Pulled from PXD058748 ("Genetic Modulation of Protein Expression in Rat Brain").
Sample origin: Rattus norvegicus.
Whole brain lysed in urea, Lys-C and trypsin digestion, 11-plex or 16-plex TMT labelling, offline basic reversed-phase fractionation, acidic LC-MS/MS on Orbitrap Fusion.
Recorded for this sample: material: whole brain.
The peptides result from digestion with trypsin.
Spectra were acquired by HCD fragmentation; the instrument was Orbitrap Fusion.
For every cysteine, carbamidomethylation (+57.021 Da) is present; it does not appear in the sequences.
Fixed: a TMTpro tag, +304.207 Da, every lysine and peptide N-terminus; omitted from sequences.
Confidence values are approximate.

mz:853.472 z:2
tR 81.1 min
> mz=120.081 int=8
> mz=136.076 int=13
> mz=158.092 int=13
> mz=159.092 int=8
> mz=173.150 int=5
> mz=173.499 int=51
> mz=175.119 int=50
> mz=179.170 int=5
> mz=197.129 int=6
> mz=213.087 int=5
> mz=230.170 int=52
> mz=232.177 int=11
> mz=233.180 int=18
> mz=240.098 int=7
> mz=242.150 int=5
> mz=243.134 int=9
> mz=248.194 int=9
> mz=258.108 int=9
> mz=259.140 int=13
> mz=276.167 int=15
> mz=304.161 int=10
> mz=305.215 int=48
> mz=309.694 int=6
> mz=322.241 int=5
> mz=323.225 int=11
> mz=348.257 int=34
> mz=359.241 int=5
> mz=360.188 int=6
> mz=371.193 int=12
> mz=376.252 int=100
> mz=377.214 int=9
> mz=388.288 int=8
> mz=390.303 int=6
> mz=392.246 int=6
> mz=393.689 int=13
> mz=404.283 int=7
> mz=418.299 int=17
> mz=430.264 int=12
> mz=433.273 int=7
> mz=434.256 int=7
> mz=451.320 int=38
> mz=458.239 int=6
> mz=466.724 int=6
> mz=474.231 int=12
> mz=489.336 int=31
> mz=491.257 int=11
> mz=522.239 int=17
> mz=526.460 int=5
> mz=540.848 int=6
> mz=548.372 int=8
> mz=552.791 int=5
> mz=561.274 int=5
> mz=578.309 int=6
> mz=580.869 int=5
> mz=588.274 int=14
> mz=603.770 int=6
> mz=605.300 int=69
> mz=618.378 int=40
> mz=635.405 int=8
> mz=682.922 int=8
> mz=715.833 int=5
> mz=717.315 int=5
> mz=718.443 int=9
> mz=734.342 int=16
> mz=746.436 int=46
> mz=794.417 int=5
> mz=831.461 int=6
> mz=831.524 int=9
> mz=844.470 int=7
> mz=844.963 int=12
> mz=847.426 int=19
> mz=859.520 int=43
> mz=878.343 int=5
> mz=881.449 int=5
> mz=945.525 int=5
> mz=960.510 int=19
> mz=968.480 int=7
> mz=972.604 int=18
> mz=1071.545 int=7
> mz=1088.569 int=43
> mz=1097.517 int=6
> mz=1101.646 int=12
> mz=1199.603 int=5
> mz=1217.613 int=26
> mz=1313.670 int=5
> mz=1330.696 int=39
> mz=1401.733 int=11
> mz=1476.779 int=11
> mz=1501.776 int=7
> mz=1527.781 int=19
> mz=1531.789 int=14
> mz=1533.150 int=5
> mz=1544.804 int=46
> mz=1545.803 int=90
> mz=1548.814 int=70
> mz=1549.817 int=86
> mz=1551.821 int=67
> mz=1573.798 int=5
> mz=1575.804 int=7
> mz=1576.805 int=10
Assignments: 376.25 = b1, 605.30 = y5, 175.12 = y1, 305.22 = whole tag, 746.44 = b4, 859.52 = b5, 1088.57 = y9, 618.38 = b3, 1330.70 = y11, 348.26 = a1, 489.34 = b2, 1217.61 = y10, 847.43 = y7, 960.51 = y8, 972.60 = b6, 734.34 = y6, 276.17 = y2, 588.27 = y5-NH3, 158.09 = y1-NH3, 259.14 = y2-NH3, 1101.65 = b7, 371.19 = int. LEQ, 474.23 = y4-NH3, 844.96 = precursor-NH3++, 491.26 = y4, 243.13 = int. LE, 831.52 = a5, 258.11 = int. EQ, 377.21 = y3, 718.44 = a4, 1071.55 = y9-NH3, 240.10 = int. EQ-H2O, 844.47 = precursor-H2O++, 360.19 = y3-NH3, 242.15 = int. QL, 717.32 = y6-NH3, 1313.67 = y11-NH3, 1199.60 = y10-H2O
Top candidate: ALEQLLENNTTR (very strong, 99%)
Mods: only the fixed ones
Monoisotopic mass: 1704.9331 Da
Cleavages seen: 11 of 11
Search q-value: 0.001
Taxon: Rattus norvegicus